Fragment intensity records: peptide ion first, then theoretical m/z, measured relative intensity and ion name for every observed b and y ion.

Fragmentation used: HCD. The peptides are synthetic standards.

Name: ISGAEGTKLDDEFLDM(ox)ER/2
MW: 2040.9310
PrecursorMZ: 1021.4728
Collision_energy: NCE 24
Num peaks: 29
175.119 400 y1
258.145 125 b3
329.182 125 b4
451.197 874 y3
458.225 250 b5
566.224 175 y4
616.294 150 b7
679.308 200 y5
713.830 100 y11^2
744.389 400 b8
792.864 475 y13^2
826.376 375 y6
857.385 475 y14^2
857.473 275 b9
921.415 674 y16^2
955.419 699 y7
964.931 549 y17^2
972.500 575 b10
1070.446 599 y8
1087.527 999 b11
1185.473 599 y9
1216.569 200 b12
1298.557 824 y10
1363.638 150 b13
1426.652 500 y11
1476.722 125 b14
1527.700 150 y12
1584.721 375 y13
1591.749 375 b15

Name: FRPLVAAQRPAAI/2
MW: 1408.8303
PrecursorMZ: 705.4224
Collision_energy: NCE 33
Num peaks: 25
132.102 20 y1
203.139 40 y2
304.177 639 b2
371.229 120 y4
378.232 10 b7^2
442.261 10 b8^2
514.314 20 b4
520.312 440 b9^2
527.330 20 y5
553.838 130 y11^2
568.838 10 b10^2
604.357 40 b11^2
613.382 70 b5
631.888 60 y12^2
639.875 90 b12^2
655.389 30 y6
684.419 90 b6
726.426 80 y7
755.456 60 b7
797.463 170 y8
883.515 60 b8
896.531 140 y9
1009.615 40 y10
1039.616 20 b9
1106.668 999 y11

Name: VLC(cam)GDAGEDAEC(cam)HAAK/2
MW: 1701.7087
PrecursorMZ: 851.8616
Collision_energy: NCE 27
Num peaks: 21
147.113 40 y1
213.160 100 b2
218.150 40 y2
289.187 50 y3
373.190 140 b3
426.246 40 y4
545.239 80 b5
586.277 60 y5
616.276 70 b6
665.770 50 y13^2
715.319 70 y6
745.785 999 y14^2
786.356 130 y7
802.327 220 y15^2
901.383 140 y8
1030.426 100 y9
1087.447 280 y10
1158.484 170 y11
1273.511 50 y12
1330.533 320 y13
1490.563 140 y14